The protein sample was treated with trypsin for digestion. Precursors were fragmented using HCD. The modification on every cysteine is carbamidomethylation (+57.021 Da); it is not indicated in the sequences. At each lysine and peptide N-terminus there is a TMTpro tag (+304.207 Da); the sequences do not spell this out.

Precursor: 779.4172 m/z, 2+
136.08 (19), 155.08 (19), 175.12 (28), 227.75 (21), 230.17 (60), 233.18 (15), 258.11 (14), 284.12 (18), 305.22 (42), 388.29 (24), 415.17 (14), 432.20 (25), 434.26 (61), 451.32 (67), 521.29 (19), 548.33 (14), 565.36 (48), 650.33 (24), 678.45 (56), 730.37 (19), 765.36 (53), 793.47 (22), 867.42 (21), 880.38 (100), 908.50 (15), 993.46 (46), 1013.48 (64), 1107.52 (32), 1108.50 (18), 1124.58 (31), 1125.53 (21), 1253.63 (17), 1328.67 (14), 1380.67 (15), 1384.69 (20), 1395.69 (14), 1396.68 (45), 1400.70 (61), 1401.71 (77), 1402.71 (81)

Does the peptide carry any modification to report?
No, none to report.

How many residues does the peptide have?
Number of residues: 8.

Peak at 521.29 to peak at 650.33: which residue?
gap=129.04; residue=glutamate (E); residue mass=129.04

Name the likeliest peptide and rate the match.
ESEDDLNK, 99%

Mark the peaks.
451.32 y1+ +K; 565.36 y2+ +N; 678.45 y3+ +L; 793.47 y4+ +D; 908.50 y5+ +D; 1124.58 y7+ +SE; 434.26 b1+ +E; 521.29 b2+ +S; 650.33 b3+ +E; 765.36 b4+ +D; 880.38 b5+ +D; 993.46 b6+ +L; 1107.52 b7+ +N; 548.33 y2-NH3+; 305.22 tag ion

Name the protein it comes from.
17S U2 SnRNP complex component HTATSF1 (HTATSF1, O43719), residues 520 to 527.

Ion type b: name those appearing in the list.
b1, b2, b3, b4, b5, b6 and b7.

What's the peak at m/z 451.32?
m/z 451.32 represents y1+, namely the last residue (K), charge 1+.